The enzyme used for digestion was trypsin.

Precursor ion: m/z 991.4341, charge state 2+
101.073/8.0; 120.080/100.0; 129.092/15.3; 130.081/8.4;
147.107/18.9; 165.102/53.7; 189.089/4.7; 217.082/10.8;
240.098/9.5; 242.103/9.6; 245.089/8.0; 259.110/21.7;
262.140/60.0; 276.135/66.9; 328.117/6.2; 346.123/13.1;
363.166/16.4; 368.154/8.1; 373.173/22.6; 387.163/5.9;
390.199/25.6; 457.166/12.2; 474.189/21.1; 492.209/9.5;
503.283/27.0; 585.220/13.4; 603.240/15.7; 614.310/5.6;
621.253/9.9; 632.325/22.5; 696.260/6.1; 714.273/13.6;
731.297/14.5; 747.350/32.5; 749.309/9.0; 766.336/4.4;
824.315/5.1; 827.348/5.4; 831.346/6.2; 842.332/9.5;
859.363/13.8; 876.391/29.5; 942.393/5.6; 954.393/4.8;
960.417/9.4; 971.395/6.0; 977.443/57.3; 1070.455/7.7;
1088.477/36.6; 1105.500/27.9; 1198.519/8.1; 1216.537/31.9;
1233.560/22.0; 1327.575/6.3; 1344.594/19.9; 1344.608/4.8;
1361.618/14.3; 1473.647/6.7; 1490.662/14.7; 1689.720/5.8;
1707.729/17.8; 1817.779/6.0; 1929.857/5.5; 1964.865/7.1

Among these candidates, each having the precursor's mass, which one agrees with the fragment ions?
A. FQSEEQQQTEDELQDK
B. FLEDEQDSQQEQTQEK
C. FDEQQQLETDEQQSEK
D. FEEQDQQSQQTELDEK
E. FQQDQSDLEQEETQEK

Option A. The b and y ion matches total 16 for A, 2 for B, 0 for C, 0 for D and 1 for E.

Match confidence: almost certain
Annotation:
* 120.080 = immonium F
* 189.089 = int SE-28
* 217.082 = int SE
* 259.110 = b2-17
* 262.140 = y2
* 276.135 = b2
* 328.117 = int SEE-18
* 346.123 = int SEE
* 363.166 = b3
* 373.173 = y3-17
* 390.199 = y3
* 492.209 = b4
* 503.283 = y4
* 603.240 = b5-18
* 614.310 = y5-18
* 621.253 = b5
* 632.325 = y5
* 731.297 = b6-18
* 747.350 = y6
* 749.309 = b6
* 859.363 = b7-18
* 876.391 = y7
* 960.417 = y8-17
* 977.443 = y8
* 1105.500 = y9
* 1216.537 = y10-17
* 1233.560 = y10
* 1344.594 = y11-17
* 1361.618 = y11
* 1473.647 = y12-17
* 1490.662 = y12
* 1689.720 = y14-17